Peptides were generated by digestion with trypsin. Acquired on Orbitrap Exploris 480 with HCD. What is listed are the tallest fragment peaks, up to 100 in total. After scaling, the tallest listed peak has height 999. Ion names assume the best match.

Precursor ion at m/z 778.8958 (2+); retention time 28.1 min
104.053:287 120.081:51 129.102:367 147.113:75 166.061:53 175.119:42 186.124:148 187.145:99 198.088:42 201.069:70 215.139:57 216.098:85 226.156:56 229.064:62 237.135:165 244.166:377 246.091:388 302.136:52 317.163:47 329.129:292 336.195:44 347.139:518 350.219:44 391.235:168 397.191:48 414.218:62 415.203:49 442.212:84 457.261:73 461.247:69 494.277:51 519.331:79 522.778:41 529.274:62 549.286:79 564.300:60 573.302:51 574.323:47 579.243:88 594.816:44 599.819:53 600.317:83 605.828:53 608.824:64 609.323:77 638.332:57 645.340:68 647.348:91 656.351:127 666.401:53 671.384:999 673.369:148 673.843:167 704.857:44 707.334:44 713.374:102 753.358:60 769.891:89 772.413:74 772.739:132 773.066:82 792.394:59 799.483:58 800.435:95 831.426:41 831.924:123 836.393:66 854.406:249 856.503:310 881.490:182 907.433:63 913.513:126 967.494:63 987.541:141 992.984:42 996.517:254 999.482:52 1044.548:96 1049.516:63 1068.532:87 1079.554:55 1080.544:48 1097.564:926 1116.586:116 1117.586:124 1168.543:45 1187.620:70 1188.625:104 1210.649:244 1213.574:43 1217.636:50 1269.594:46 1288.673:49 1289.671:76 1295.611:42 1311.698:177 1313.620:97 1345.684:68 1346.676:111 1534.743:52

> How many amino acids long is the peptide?
The peptide is 13 residues long.

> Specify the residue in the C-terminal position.
Lysine, symbol K.

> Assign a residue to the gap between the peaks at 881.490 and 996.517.
The residue mass of aspartate (D) is 115.027, which matches the gap of 115.027.

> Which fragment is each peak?
y1 at 147.113, y2 at 244.166, y3 at 391.235, y4 at 519.331, y5 at 666.401, y7 at 881.490, y8 at 996.517, y9 at 1097.564, y9^2+ at 549.286, y10 at 1210.649, y10^2+ at 605.828, y11 at 1311.698, y11^2+ at 656.351, y12^2+ at 713.374, b2 at 246.091, b3 at 347.139, b11 at 1313.620, y1-H2O at 129.102, y2-H2O at 226.156, y9-H2O at 1079.554, y9-NH3 at 1080.544, y11-H2O^2+ at 647.348, y12-NH3^2+ at 704.857, b2-NH3 at 229.064, b3-H2O at 329.129, b4-H2O at 442.212, b11-H2O at 1295.611, prec-H2O^2+ at 769.891, int TI-CO at 187.145, int NT-H2O at 198.088, int TI at 215.139, int NT at 216.098, Imm-M at 104.053, Imm-F at 120.081

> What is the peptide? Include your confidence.
MNTITDTNFKFPK (prob. 0.99)
Probably co-isolated: KREDLSALMTAEMGKPIAQSR/3 at m/z 778.08, with y1 at 175.119, y4 at 461.247, b4 at 529.274, y6 at 671.384, y7 at 799.483, y8 at 856.503, b8 at 913.513, y9 at 987.541, b9 at 1044.548, y10 at 1116.586, y11 at 1187.620, y12 at 1288.673, b12 at 1345.684